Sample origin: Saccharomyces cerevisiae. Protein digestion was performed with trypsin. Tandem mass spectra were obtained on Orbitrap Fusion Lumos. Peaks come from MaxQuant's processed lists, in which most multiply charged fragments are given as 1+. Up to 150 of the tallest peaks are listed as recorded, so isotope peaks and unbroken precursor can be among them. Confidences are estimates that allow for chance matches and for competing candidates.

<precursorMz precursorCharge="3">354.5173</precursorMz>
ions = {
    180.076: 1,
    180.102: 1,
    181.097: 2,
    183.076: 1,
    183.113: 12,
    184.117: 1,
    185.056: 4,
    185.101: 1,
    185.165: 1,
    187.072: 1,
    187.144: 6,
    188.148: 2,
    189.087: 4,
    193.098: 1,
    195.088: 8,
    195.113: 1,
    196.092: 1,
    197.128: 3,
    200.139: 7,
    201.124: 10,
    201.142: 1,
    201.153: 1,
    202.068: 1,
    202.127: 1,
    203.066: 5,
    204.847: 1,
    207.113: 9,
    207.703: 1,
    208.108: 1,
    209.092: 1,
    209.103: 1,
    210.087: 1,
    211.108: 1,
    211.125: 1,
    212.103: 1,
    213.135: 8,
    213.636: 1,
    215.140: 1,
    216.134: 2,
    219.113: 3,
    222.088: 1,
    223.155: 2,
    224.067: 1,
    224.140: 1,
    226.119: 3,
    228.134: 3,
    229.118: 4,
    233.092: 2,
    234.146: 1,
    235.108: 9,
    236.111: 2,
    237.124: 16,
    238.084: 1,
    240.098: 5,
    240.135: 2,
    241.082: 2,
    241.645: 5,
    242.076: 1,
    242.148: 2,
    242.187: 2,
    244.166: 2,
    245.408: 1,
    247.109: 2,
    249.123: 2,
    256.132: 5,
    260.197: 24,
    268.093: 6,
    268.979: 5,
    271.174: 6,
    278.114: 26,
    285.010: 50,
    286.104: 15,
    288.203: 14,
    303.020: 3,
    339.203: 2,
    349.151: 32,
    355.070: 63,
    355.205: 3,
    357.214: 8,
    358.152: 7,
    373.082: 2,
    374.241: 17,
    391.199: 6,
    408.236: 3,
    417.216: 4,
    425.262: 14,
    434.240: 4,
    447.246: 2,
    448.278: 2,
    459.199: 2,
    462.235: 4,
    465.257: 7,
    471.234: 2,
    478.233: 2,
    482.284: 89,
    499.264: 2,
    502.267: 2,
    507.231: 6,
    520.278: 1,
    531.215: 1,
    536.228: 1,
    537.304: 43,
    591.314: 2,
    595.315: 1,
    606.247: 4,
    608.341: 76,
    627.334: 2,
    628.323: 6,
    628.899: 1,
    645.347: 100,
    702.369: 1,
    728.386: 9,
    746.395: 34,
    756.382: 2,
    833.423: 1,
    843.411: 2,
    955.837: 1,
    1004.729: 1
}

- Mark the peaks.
  288.203 (y(2) +LR), 425.262 (y(3) +H), 213.135 (y(3) 2+), 482.284 (y(4) +G), 241.645 (y(4) 2+), 645.347 (y(5) +Y), 746.395 (y(6) +T), 833.423 (y(7) +S), 417.216 (y(7) 2+), 229.118 (b(2) +LD), 271.174 (y(2)-NH3), 408.236 (y(3)-NH3), 465.257 (y(4)-NH3), 628.323 (y(5)-NH3), 728.386 (y(6)-H2O), 211.108 (b(2)-H2O), 201.124 (a(2)), 358.152 (internal YGH), 459.199 (internal TYGH), 471.234 (internal YGHL), 213.636 (y(3) 2+ isotope), 242.148 (y(4) 2+ isotope)

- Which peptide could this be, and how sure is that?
  LDSTYGHLR [99%]

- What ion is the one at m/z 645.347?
  The identity of the m/z 645.347 peak is y(5): the last 5 residues (YGHLR), charge 1+.

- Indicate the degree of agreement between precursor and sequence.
  Expected m/z 354.5173; deviation -0.1 ppm.

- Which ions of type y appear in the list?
  y2, y3, y4, y5, y6 and y7.

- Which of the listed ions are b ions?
  b2.